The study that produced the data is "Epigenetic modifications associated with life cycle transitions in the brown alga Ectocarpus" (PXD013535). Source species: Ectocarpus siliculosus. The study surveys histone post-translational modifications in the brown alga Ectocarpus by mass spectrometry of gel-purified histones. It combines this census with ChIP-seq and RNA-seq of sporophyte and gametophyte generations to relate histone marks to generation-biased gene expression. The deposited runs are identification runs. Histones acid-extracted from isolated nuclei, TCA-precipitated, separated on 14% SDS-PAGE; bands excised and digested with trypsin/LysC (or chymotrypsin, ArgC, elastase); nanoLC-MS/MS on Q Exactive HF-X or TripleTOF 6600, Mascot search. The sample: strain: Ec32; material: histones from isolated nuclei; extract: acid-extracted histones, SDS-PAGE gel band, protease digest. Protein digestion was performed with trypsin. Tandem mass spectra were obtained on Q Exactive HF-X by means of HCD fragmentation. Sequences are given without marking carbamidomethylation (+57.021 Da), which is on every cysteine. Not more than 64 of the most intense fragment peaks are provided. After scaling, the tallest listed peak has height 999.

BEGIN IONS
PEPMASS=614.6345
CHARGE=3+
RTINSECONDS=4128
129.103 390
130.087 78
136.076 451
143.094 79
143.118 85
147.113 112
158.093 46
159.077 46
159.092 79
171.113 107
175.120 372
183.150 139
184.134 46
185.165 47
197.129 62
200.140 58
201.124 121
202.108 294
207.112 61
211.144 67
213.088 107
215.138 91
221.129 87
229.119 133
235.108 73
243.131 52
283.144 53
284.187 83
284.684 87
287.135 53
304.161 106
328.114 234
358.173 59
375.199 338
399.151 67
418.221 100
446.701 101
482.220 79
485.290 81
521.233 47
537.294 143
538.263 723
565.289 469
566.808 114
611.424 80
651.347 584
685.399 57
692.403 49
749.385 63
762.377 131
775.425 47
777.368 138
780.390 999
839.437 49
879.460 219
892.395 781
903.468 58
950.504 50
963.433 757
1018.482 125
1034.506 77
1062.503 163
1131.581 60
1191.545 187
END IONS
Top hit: RFNFPDDAVELYAER [0.99]
PTMs: none
Molecular formula: C83H120N22O26
Mass error: +3.9 ppm
Intensity explained: 75%
Bonds covered: 11 of 14
Order not fixed by the main ion series: R1-N3, P5-D6
Assigned peaks:
mz,ion
136.076,imm(Y)
143.118,int(AV-CO)
158.093,y1-NH3
171.113,int(AV)
175.120,y1
201.124,int(VE-CO)
207.112,int(YA-CO)
213.088,int(PD)
229.119,int(VE)
235.108,int(YA)
283.144,b4(2+)
287.135,y2-NH3
304.161,y2
328.114,int(PDD)
358.173,y3-NH3
375.199,y3
399.151,int(PDDA)
418.221,b3
446.701,b7(2+)
482.220,b8(2+)
521.233,y4-NH3
537.294,a4
538.263,y4
565.289,b4
651.347,y5
762.377,y6-H2O
777.368,b6
780.390,y6
879.460,y7
892.395,b7
950.504,y8
963.433,b8
1034.506,a9
1062.503,b9
1191.545,b10